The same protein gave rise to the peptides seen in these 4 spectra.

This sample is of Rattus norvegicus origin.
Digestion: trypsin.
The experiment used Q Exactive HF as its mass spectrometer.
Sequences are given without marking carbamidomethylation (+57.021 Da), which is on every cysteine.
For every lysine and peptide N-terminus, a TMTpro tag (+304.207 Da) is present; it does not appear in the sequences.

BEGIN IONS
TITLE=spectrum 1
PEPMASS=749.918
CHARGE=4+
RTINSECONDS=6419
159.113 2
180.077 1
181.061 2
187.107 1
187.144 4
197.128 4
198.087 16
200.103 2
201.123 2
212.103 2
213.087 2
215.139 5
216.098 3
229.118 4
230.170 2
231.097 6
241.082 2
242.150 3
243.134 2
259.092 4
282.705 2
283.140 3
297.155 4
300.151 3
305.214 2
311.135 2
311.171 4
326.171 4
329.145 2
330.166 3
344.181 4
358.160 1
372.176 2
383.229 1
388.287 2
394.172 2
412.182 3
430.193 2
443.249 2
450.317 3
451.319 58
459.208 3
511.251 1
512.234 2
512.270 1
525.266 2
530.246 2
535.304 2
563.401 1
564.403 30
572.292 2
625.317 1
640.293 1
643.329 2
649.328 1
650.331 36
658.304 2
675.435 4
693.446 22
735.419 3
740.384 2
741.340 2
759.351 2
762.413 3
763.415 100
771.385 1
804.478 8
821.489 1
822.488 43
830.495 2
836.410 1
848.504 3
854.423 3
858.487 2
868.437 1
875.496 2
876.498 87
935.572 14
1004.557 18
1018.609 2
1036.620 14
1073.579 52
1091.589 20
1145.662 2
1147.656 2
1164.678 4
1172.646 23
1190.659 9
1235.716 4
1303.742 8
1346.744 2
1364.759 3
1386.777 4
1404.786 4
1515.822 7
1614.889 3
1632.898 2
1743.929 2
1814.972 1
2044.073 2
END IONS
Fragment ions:
y1 451.32
y2 564.40
y2^2+ 282.71
y3 693.45
y4 822.49
y5 935.57
y6 1036.62
y7 1164.68
y8 1235.72
y9 1364.76
b2 535.30
b3 650.33
b4 763.42
b5 876.50
b6 1004.56
b7 1091.59
b8 1190.66
b9 1303.74
b10 1404.79
b12 1632.90
y3-H2O 675.44
y4-H2O 804.48
y6-H2O 1018.61
y7-NH3 1147.66
y9-H2O 1346.74
b5-H2O 858.49
b7-H2O 1073.58
b8-H2O 1172.65
b10-H2O 1386.78
b11-H2O 1515.82
b12-H2O 1614.89
b13-H2O 1743.93
b14-H2O 1814.97
b16-H2O 2044.07
a4 735.42
a5 848.50
internal SV-CO 159.11
internal SV 187.11
internal LT-CO 187.14
internal LT-H2O 197.13
internal QS-H2O 198.09
internal AQ 200.10
internal DL-CO 201.12
internal TE-H2O 213.09
internal LT 215.14
internal QS 216.10
internal DL 229.12
internal TE 231.10
internal EE-H2O 241.08
internal IQ 242.15
internal IE 243.13
internal EE 259.09
internal EAQ-H2O 311.14
internal LTE-H2O 326.17
internal EAQ 329.15
internal TEV 330.17
internal LTE 344.18
internal EDL 358.16
internal IEE 372.18
internal EAQT 430.19
internal VLTE 443.25
internal TEVE 459.21
whole tag 305.21
Call: TEDLIQSVLTEVEAQTIEELK - 99%

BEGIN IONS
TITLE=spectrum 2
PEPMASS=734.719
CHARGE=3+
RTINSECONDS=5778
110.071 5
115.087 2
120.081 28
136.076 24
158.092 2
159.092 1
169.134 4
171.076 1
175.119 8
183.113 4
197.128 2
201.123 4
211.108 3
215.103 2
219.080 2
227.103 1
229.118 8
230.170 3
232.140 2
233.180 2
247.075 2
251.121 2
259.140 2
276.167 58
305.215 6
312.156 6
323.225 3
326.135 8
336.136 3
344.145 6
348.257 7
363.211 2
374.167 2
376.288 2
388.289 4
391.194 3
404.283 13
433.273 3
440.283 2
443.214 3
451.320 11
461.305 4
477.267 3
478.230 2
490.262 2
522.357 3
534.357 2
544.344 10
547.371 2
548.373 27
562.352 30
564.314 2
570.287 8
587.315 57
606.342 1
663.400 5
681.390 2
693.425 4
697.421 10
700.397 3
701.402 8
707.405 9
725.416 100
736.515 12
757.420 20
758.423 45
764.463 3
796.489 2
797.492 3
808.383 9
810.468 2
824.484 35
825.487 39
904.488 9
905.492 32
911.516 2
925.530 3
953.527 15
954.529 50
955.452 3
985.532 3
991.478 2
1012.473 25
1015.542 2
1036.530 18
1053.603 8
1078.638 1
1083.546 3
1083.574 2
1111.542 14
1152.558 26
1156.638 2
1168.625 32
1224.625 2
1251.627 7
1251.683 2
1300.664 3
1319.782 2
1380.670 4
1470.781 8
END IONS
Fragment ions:
y1 175.12
y2 276.17
y3 391.19
y4 490.26
y5 587.32
y6 700.40
y7 757.42
y8 904.49
b1 404.28
b2 461.31
b3 562.35
b4 725.42
b5 824.48
b6 953.53
y1-NH3 158.09
y2-NH3 259.14
y3-NH3 374.17
y5-NH3 570.29
b3-H2O 544.34
b4-H2O 707.41
a1 376.29
a3 534.36
a4 697.42
a5 796.49
a6 925.53
internal PV-CO 169.13
internal PV 197.13
internal VE-CO 201.12
internal VE-H2O 211.11
internal VD 215.10
internal DM-CO 219.08
internal VE 229.12
internal DM 247.08
internal PVD 312.16
internal EVD-H2O 326.14
internal MFG 336.14
internal EVD 344.15
internal VEVD 443.21
Imm-F 120.08
Imm-Y 136.08
whole tag 305.22
Call: VGTYVEVDMFGLPVDTR - 99%

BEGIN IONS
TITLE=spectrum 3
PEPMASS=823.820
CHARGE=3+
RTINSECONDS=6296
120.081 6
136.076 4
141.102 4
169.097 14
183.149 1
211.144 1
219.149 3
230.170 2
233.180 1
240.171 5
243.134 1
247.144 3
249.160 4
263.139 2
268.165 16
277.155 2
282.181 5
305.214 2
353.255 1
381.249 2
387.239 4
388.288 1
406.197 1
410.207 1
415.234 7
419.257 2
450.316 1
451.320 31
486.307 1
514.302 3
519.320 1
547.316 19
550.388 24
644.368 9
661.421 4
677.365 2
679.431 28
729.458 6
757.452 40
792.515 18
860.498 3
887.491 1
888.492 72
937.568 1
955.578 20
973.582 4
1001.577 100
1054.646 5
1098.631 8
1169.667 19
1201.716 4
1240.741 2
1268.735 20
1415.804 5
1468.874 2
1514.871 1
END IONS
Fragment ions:
y1 451.32
y2 550.39
y3 679.43
y4 792.52
y5 955.58
y6 1054.65
y7 1201.72
y10 1468.87
b1 419.26
b2 547.32
b3 644.37
b4 757.45
b5 888.49
b6 1001.58
b7 1098.63
b8 1169.67
b9 1268.74
b10 1415.80
b11 1514.87
y3-H2O 661.42
y5-H2O 937.57
a2 519.32
a4 729.46
a5 860.50
a6 973.58
a9 1240.74
internal PA-CO 141.10
internal PA 169.10
internal PL-CO 183.15
internal PL 211.14
internal VF-CO 219.15
internal IE 243.13
internal VF 247.14
internal YI-CO 249.16
internal VY 263.14
internal PAV 268.17
internal YI 277.16
internal LPA 282.18
internal LPAV 381.25
internal YIE 406.20
internal FVY 410.21
internal PAVF 415.23
internal PAVFV 514.30
internal PAVFVY 677.37
Imm-F 120.08
Imm-Y 136.08
whole tag 305.21
Call: NQPLMLPAVFVYIEVK - 99%

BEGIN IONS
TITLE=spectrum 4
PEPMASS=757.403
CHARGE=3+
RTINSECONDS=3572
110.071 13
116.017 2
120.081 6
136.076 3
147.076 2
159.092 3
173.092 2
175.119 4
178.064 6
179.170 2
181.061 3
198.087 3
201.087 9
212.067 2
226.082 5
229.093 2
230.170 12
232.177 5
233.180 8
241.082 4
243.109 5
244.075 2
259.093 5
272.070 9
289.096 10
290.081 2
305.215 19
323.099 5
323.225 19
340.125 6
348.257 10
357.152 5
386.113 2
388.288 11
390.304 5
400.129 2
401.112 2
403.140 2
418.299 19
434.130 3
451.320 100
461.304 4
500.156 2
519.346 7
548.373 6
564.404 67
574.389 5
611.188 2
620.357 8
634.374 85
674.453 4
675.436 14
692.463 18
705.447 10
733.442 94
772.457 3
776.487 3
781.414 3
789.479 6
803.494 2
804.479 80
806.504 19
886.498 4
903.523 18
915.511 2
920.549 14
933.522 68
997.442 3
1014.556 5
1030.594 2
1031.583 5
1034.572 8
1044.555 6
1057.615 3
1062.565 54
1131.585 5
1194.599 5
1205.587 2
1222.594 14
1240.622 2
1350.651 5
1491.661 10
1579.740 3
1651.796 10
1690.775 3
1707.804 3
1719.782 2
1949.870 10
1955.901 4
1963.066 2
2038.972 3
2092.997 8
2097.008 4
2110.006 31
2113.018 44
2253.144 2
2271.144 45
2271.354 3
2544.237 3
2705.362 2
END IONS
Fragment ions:
y1 451.32
y2 564.40
y3 692.46
y4 806.50
y5 920.55
b1 418.30
b2 519.35
b3 634.37
b4 733.44
b5 804.48
b6 933.52
b7 1062.57
b8 1222.59
b9 1350.65
y3-H2O 674.45
y3-NH3 675.44
y4-NH3 789.48
y5-NH3 903.52
y6-NH3 1031.58
b6-H2O 915.51
b7-H2O 1044.56
a1 390.30
a4 705.45
a5 776.49
a7 1034.57
a8 1194.60
internal AE-CO 173.09
internal AE 201.09
internal NN 229.09
internal EE-H2O 241.08
internal QN 243.11
internal EE 259.09
internal EC-H2O 272.07
internal CQ 289.10
internal EC 290.08
internal QNN 357.15
internal CQN 403.14
whole tag 305.22
Call: LTDVAEECQNNQLK - 99%

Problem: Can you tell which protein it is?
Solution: 1-phosphatidylinositol 4,5-bisphosphate phosphodiesterase beta-1 (Plcb1, P10687).

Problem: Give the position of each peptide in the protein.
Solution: VGTYVEVDMFGLPVDTR (693-709), NQPLMLPAVFVYIEVK (781-796), TEDLIQSVLTEVEAQTIEELK (894-914), LTDVAEECQNNQLK (1042-1055).

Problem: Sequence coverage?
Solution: Out of 1216 residues, 68; that is 6%.